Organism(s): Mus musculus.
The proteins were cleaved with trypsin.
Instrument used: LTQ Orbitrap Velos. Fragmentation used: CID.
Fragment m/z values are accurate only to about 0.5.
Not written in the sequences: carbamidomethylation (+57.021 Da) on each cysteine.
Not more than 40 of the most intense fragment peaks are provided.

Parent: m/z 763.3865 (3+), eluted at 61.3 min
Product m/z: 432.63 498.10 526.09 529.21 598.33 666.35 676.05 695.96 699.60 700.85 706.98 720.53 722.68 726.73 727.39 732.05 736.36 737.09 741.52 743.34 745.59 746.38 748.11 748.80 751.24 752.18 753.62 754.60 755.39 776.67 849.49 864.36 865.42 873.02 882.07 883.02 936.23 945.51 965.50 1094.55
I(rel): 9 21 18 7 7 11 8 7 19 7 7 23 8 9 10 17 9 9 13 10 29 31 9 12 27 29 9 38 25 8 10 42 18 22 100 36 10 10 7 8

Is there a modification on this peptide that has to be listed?
Yes. On the peptide: cyclisation to pyroglutamate on the N-terminus.

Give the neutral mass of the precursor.
2287.138 Da, found by subtracting 1.00728 from the m/z and multiplying the difference by 3.

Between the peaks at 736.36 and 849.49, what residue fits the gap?
The gap equals 113.13 and corresponds to leucine or isoleucine (L/I), which has a residue mass of 113.08.

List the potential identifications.
[Gln->pyro-Glu]-QYNHPILSSATQTPTHEKPR - 0.99

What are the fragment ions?
529.21 y4+; 666.35 y5+; 864.36 y7+; 432.63 y7++; 965.50 y8+; 720.53 y13++; 776.67 y14++; 882.07 y16++; 526.09 b4+; 736.36 b6+; 849.49 b7+; 1094.55 b10+; 873.02 y16-H2O++; 498.10 a4+; 865.42 y7+ M+1

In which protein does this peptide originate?
Protein shisa-6 (Shisa6, Q3UH99), residues 276 to 295.

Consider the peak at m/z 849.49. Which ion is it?
m/z 849.49 is assigned as b7+, that is, the first 7 residues (QYNHPIL), charge 1+.